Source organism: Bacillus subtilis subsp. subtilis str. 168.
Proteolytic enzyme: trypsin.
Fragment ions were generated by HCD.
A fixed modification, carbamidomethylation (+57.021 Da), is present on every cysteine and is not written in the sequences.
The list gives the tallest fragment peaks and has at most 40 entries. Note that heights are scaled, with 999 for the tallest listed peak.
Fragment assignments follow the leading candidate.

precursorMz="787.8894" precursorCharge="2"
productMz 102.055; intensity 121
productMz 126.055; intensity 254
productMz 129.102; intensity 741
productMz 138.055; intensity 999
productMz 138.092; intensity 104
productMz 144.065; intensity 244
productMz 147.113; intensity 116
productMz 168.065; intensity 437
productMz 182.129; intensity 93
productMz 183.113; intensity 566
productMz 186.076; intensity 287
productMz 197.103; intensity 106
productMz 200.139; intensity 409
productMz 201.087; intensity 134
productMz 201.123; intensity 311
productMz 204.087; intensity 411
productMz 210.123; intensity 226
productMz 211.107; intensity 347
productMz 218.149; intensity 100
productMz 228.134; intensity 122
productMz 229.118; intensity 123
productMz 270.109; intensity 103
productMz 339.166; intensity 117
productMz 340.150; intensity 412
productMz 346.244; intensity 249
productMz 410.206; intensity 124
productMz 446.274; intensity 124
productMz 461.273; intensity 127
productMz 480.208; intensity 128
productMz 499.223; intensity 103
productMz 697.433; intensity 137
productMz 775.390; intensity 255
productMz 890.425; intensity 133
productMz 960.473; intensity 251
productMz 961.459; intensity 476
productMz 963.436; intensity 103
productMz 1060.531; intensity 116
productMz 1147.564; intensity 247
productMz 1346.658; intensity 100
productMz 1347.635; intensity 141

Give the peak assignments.
| m/z | ion |
|---|---|
| 147.113 | y1 |
| 218.149 | y2 |
| 346.244 | y3 |
| 461.273 | y4 |
| 775.390 | y7 |
| 890.425 | y8 |
| 961.459 | y9 |
| 1060.531 | y10 |
| 1147.564 | y11 |
| 1347.635 | y13 |
| 228.134 | b2 |
| 129.102 | y1-H2O |
| 201.123 | y2-NH3 |
| 210.123 | b2-H2O |
| 211.107 | b2-NH3 |
| 339.166 | b3-H2O |
| 340.150 | b3-NH3 |
| 410.206 | b4-H2O |
| 200.139 | a2 |
| 201.087 | int(EA) |
| 229.118 | int(VE) |
| 102.055 | Imm-E |

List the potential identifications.
QVEASVAN[+0.9840]NEADKAK - 95%